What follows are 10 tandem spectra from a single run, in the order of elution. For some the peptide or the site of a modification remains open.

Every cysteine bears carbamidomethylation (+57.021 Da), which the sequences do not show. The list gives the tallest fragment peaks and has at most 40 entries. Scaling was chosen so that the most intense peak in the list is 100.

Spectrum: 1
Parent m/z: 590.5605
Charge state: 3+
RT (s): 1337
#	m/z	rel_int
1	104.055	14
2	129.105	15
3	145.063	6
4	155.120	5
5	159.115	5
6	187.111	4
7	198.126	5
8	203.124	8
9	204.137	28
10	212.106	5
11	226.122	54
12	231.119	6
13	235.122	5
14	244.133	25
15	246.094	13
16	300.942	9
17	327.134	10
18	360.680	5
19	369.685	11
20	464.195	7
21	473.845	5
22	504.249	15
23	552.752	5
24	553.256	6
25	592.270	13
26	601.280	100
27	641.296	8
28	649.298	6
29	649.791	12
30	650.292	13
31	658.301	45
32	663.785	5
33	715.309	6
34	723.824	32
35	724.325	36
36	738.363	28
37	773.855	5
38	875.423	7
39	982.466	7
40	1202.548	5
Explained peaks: -
Candidate: not identified

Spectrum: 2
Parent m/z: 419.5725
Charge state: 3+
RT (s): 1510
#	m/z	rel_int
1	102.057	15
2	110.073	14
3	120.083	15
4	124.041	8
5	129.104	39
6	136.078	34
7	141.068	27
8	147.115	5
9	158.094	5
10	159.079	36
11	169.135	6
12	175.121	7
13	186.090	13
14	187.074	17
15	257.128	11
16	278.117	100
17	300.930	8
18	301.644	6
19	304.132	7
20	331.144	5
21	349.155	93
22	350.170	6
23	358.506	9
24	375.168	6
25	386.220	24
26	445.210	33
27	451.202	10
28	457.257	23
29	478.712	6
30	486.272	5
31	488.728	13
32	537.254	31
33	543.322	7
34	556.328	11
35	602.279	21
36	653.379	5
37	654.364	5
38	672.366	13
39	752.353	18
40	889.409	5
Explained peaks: -
Candidate: no peptide assigned

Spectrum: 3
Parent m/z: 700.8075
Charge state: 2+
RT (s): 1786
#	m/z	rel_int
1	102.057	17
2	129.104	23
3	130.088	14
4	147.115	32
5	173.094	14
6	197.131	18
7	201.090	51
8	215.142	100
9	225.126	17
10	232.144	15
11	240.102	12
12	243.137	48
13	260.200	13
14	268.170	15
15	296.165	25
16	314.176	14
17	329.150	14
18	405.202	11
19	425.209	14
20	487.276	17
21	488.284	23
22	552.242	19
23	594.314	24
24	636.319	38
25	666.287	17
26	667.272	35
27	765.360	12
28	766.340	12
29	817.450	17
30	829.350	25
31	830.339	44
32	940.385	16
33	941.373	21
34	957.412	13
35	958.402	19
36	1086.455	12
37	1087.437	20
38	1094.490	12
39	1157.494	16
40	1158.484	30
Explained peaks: -
Candidate: no peptide assigned

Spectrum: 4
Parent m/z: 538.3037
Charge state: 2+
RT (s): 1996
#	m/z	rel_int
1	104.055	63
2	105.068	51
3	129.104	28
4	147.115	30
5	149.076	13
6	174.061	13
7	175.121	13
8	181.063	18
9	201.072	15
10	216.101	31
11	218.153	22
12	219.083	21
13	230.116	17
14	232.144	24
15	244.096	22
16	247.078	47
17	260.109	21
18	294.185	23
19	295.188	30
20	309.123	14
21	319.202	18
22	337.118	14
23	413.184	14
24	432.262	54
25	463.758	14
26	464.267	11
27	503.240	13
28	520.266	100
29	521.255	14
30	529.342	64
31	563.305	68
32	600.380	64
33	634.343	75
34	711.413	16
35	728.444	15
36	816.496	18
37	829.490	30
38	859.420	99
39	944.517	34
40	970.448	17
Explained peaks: -
Candidate: none found

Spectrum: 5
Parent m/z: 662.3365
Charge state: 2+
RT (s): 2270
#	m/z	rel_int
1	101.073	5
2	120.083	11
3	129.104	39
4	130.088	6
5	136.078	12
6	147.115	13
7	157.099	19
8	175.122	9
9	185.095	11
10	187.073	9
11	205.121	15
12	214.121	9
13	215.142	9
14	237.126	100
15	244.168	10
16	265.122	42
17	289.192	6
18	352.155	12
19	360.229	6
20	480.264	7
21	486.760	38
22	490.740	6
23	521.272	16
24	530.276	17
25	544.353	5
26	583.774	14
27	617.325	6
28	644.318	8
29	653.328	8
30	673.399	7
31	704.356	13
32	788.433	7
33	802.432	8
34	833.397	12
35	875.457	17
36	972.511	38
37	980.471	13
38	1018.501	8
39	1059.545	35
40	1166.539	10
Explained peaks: -
Candidate: unidentified

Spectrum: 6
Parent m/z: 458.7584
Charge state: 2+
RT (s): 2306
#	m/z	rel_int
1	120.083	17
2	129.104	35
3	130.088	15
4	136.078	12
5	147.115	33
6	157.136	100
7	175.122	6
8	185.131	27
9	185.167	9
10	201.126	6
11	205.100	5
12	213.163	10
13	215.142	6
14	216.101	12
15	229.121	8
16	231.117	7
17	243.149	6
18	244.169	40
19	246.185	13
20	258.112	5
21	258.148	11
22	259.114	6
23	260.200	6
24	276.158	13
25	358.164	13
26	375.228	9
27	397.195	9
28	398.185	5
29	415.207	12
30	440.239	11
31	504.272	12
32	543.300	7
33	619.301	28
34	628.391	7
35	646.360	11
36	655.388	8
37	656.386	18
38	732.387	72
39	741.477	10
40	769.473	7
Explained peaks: a2 (157.14) | y6 (732.39) | y1-H2O (129.10) | y1 (147.12) | y5 (619.30) | b2 (185.13) | y1-NH3 (130.09) | int. IDE (358.16) | y2 (276.16) | y4 (504.27) | y2-H2O (258.15) | y3 (375.23) | int. ID (229.12) | int. ID-CO (201.13)
Candidate: AIIDEVEK (prob. 95%)
Elemental formula: C40H69N9O15; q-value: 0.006

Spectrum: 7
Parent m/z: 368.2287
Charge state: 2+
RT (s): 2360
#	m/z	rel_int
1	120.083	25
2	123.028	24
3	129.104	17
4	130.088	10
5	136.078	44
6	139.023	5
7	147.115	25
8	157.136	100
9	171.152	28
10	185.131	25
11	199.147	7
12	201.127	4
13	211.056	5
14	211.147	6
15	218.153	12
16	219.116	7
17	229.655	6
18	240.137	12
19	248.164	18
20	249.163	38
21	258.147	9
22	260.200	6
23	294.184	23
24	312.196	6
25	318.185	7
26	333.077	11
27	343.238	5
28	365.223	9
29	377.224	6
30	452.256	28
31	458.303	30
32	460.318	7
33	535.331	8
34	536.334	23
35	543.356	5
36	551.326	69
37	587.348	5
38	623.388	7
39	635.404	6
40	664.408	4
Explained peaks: a2 (157.14) | y5 (551.33) | y4 (452.26) | immonium F (120.08) | b2 (185.13) | y1 (147.12) | y1-H2O (129.10) | int. AVS-H2O (240.14) | y2 (218.15) | y1-NH3 (130.09) | y3 (365.22) | int. AVS (258.15) | int. FA (219.12) | y2-NH3 (201.13)
Candidate: LAVSFAK (prob. 60%) / AIVAYAK (prob. 25%)

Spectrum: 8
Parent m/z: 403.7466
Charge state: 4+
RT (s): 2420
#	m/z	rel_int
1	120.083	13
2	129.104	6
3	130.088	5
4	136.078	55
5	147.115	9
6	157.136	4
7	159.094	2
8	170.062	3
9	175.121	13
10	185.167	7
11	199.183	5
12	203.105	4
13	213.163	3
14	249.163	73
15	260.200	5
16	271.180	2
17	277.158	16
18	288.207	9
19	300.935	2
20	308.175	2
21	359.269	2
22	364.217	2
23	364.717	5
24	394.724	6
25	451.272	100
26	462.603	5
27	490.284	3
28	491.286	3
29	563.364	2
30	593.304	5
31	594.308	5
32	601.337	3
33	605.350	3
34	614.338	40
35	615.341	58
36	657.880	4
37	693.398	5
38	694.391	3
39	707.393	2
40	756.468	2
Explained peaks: y1 (147.12) | y1-H2O (129.10) | y12+++ (462.60) | y6-NH3++ (364.72) | a2 (199.18) | y2 (260.20) | y1-NH3 (130.09) | y12++ (693.40) | y11++ (657.88) | y10++ (601.34)
Candidate: ILALNRGEKEDILK (prob. 90%)
Elemental formula: C71H126N20O22; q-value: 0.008

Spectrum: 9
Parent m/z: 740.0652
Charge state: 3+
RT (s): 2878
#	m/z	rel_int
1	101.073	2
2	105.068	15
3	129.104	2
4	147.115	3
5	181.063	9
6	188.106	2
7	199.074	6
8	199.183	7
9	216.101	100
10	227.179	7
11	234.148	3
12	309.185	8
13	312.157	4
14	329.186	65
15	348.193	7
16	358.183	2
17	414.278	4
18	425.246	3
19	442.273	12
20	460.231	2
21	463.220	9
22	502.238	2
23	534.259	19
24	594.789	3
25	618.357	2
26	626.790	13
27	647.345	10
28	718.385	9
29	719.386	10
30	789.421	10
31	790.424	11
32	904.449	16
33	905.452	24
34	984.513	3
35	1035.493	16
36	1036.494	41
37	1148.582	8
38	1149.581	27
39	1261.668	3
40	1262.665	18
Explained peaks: -
Candidate: no peptide assigned

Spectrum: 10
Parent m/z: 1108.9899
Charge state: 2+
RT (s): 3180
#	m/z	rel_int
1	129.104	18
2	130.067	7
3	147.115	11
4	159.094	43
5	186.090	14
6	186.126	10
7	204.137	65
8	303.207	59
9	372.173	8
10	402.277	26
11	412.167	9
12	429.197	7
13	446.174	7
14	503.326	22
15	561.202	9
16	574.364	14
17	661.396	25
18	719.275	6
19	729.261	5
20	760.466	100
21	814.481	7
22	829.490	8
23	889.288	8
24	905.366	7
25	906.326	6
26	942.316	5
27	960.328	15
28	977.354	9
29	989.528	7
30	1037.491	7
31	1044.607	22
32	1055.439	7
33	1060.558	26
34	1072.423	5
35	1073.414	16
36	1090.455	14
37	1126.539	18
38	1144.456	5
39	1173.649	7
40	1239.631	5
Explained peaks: -
Candidate: no confident match

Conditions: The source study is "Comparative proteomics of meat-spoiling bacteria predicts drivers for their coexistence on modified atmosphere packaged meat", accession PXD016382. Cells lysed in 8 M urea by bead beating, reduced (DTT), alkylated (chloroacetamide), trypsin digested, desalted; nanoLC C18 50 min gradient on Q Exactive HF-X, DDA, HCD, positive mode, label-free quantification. Recorded for this sample: material: bacterial cells; medium: meat simulation medium; time: exponential growth phase. The protease used was trypsin. Instrument and fragmentation method: Q Exactive HF-X, HCD.